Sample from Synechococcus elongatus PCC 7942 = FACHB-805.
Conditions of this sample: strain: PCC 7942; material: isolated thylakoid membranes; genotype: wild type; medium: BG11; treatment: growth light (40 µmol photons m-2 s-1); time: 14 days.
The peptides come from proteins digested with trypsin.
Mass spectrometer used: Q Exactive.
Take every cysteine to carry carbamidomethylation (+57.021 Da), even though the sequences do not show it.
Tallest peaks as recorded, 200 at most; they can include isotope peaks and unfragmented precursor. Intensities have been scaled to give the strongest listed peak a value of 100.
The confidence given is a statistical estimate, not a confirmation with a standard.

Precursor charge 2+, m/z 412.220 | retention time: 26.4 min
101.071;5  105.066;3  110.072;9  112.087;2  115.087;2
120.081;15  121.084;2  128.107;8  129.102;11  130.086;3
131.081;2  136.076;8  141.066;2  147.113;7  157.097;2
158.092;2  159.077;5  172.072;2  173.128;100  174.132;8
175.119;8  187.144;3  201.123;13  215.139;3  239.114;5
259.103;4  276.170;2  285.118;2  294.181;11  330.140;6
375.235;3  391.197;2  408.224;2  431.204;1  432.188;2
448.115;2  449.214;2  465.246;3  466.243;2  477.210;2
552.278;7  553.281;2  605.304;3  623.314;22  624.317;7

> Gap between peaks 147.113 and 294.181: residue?
That is a gap of 147.068, so it matches phenylalanine (F) (residue mass 147.068).

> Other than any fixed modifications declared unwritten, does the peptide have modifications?
Modifications to report: none.

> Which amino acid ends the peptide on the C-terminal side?
Lysine, i.e. K.

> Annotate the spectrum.
immonium F = 120.08 | immonium F isotope = 121.08 | y1-H2O = 129.10 | y1-NH3 = 130.09 | internal AS-CO = 131.08 | internal AS-H2O = 141.07 | y1 = 147.11 | internal AS = 159.08 | internal GN = 172.07 | a2 = 173.13 | a2 isotope = 174.13 | b2 = 201.12 | internal SGN = 259.10 | y2-H2O = 276.17 | y2 = 294.18 | internal ASGN = 330.14 | y3-NH3 = 391.20 | y3 = 408.22 | y4 = 465.25 | y5 = 552.28 | y5 isotope = 553.28 | y6-H2O = 605.30 | y6 = 623.31 | y6 isotope = 624.32

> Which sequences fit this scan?
SIASGNFK
ID confidence: confident, 99%
Alternatives: nothing close

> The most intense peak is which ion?
The peak at m/z 173.128 is assigned to a2, which represents the first 2 residues (SI), charge 1+, minus CO.

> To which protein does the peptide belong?
histidine kinase (nblS, Q8RQ68), residues 228 to 235 (not unique: other genes encoding it, 1).

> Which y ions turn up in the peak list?
y1, y2, y3, y4, y5 and y6.